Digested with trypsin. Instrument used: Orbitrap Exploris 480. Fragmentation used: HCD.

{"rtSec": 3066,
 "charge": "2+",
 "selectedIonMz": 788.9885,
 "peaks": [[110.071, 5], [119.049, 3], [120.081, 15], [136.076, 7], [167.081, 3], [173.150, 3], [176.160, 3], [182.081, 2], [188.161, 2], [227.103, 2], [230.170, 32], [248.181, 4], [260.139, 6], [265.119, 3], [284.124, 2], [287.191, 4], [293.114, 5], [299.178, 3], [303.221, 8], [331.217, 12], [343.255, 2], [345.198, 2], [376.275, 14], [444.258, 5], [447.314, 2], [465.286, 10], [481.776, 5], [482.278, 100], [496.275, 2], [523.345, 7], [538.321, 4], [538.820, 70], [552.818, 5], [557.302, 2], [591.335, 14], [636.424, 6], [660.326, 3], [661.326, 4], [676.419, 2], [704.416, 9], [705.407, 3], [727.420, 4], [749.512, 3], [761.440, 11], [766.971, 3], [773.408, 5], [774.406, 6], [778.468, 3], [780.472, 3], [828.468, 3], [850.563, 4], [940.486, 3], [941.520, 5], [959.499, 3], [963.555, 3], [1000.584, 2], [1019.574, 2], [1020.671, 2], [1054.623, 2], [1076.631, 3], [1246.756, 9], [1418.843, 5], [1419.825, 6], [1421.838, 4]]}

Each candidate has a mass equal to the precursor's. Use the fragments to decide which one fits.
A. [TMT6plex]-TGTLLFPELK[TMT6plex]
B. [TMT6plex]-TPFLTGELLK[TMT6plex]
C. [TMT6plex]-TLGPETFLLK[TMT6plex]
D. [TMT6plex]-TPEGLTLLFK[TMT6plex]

Best fit: D
The counts of b and y ions that match are 3 for A, 3 for B, 7 for C and 11 for D.

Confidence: 0.99
Peaks accounted for:
  376.275 y1
  523.345 y2
  636.424 y3
  749.512 y4
  850.563 y5
  1020.671 y7
  1246.756 y9
  331.217 b1
  727.420 b5
  828.468 b6
  1054.623 b8
  303.221 a1
  780.472 precursor-17^2
  120.081 imm F
  230.170 cleaved tag